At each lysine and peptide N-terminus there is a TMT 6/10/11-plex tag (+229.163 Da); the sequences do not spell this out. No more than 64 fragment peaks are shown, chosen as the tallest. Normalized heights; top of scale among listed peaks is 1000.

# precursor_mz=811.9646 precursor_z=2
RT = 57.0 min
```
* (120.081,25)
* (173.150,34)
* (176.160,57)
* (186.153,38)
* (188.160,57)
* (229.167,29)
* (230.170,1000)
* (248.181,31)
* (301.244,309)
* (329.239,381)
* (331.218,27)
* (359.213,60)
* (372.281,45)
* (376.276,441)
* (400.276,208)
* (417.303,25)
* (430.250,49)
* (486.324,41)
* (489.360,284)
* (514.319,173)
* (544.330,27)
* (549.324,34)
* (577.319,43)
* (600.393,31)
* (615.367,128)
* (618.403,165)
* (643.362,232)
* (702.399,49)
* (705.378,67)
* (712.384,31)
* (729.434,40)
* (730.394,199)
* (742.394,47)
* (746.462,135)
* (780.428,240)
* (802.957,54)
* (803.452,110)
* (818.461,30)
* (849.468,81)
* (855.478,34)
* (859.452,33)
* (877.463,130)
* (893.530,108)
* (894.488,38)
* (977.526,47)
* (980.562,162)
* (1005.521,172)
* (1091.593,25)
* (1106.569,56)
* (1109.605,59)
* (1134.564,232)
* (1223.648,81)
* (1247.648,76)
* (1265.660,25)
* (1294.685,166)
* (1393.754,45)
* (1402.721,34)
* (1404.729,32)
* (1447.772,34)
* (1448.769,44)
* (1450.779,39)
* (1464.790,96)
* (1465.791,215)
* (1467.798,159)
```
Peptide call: VANESFQELK [high, 99%]
Mods: only the fixed ones; Error: +4.0 ppm; Intensity explained: 77%; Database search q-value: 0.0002
Marked peaks:
```
* (120.081,25) (immonium F)
* (173.150,34) (?)
* (176.160,57) (?)
* (186.153,38) (?)
* (188.160,57) (?)
* (229.167,29) (?)
* (230.170,1000) (intact tag)
* (248.181,31) (?)
* (301.244,309) (a(1))
* (329.239,381) (b(1))
* (331.218,27) (?)
* (359.213,60) (?)
* (372.281,45) (a(2))
* (376.276,441) (y(1))
* (400.276,208) (b(2))
* (417.303,25) (?)
* (430.250,49) (?)
* (486.324,41) (a(3))
* (489.360,284) (y(2))
* (514.319,173) (b(3))
* (544.330,27) (?)
* (549.324,34) (?)
* (577.319,43) (?)
* (600.393,31) (y(3)-18)
* (615.367,128) (a(4))
* (618.403,165) (y(3))
* (643.362,232) (b(4))
* (702.399,49) (a(5))
* (705.378,67) (?)
* (712.384,31) (b(5)-18)
* (729.434,40) (y(4)-17)
* (730.394,199) (b(5))
* (742.394,47) (?)
* (746.462,135) (y(4))
* (780.428,240) (?)
* (802.957,54) (prec-18^2+)
* (803.452,110) (prec-17^2+)
* (818.461,30) (?)
* (849.468,81) (a(6))
* (855.478,34) (?)
* (859.452,33) (b(6)-18)
* (877.463,130) (b(6))
* (893.530,108) (y(5))
* (894.488,38) (?)
* (977.526,47) (a(7))
* (980.562,162) (y(6))
* (1005.521,172) (b(7))
* (1091.593,25) (y(7)-18)
* (1106.569,56) (a(8))
* (1109.605,59) (y(7))
* (1134.564,232) (b(8))
* (1223.648,81) (y(8))
* (1247.648,76) (b(9))
* (1265.660,25) (?)
* (1294.685,166) (y(9))
* (1393.754,45) (?)
* (1402.721,34) (?)
* (1404.729,32) (?)
* (1447.772,34) (?)
* (1448.769,44) (?)
* (1450.779,39) (?)
* (1464.790,96) (?)
* (1465.791,215) (?)
* (1467.798,159) (?)
```

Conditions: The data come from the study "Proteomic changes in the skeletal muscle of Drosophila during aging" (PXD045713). This one is from Drosophila melanogaster. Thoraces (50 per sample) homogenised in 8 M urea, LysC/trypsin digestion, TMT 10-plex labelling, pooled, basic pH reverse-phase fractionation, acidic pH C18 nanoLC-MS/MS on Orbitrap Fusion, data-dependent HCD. Recorded for this sample: run type: fraction series; strain: w1118; material: thorax (skeletal muscle), male; mixed conditions: age 1 week and 8 weeks; fraction: 15. Peptides were produced with trypsin as the protease. Acquisition details: instrument Orbitrap Fusion, fragmentation HCD.